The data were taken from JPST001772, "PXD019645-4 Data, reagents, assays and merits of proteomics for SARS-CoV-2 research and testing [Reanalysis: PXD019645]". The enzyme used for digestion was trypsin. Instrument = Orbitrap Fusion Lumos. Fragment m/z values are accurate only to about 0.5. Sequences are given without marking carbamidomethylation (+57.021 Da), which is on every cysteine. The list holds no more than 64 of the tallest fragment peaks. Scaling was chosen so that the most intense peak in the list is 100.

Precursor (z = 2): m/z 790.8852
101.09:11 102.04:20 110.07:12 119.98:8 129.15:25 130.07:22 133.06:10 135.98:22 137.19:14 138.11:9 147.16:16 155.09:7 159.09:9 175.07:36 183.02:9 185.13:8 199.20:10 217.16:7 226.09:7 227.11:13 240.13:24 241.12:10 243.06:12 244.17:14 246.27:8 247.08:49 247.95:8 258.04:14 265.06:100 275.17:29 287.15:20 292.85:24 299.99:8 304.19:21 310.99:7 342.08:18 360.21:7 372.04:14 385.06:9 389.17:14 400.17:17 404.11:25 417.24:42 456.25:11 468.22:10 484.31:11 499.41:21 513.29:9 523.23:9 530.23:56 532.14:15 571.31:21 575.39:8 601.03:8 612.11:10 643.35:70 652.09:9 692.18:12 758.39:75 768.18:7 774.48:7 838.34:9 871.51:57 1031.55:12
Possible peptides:
1. EYEQCIDILLER: 99%
PTMs: only the fixed ones
Chemical formula: C68H109N17O24S
Precursor mass error: +0.4 ppm
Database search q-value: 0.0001
Neutral mass: 1579.756 Da
Residues whose order the peaks leave open: E1-Q4
Fragment matches:
101.09 11 unknown
102.04 20 a1+
110.07 12 unknown
119.98 8 unknown
129.15 25 unknown
130.07 22 unknown
133.06 10 unknown
135.98 22 Imm-Y
137.19 14 unknown
138.11 9 unknown
147.16 16 unknown
155.09 7 unknown
159.09 9 unknown
175.07 36 y1+
183.02 9 unknown
185.13 8 unknown
199.20 10 unknown
217.16 7 unknown
226.09 7 unknown
227.11 13 unknown
240.13 24 unknown
241.12 10 unknown
243.06 12 unknown
244.17 14 unknown
246.27 8 unknown
247.08 49 unknown
247.95 8 unknown
258.04 14 unknown
265.06 100 a2+
275.17 29 unknown
287.15 20 unknown
292.85 24 unknown
299.99 8 unknown
304.19 21 y2+
310.99 7 unknown
342.08 18 unknown
360.21 7 unknown
372.04 14 unknown
385.06 9 unknown
389.17 14 unknown
400.17 17 y3-NH3+
404.11 25 b3-H2O+
417.24 42 y3+
456.25 11 unknown
468.22 10 unknown
484.31 11 unknown
499.41 21 unknown
513.29 9 y4-NH3+
523.23 9 unknown
530.23 56 y4+
532.14 15 b4-H2O+
571.31 21 unknown
575.39 8 unknown
601.03 8 unknown
612.11 10 unknown
643.35 70 y5+
652.09 9 unknown
692.18 12 b5-H2O+
758.39 75 y6+
768.18 7 unknown
774.48 7 unknown
838.34 9 unknown
871.51 57 y7+
1031.55 12 y8+